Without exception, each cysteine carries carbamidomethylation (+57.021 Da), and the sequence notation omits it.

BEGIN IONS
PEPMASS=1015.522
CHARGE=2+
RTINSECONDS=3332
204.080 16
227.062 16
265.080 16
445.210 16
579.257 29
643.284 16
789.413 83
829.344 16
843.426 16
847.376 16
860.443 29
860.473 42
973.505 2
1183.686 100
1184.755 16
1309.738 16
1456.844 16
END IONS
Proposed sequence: ATQDTGSWPLIAPLPSYGR
Match probability: 60%
Neutral mass: 2029.029 Da
Fragment assignments: [(643.284, "b7-H2O"), (789.413, "y7"), (829.344, "b8-H2O"), (843.426, "y8-NH3"), (847.376, "b8"), (860.473, "y8"), (1183.686, "y11"), (1456.844, "y13")]

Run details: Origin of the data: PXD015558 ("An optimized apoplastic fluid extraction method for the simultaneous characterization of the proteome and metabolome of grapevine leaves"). Sample organism: Vitis vinifera. The sample: material: leaf apoplastic fluid; extract: apoplastic proteins, methanol/ammonium acetate precipitated, in-gel trypsin digest. Proteolysis was carried out with trypsin. MS instrument: TripleTOF 6600.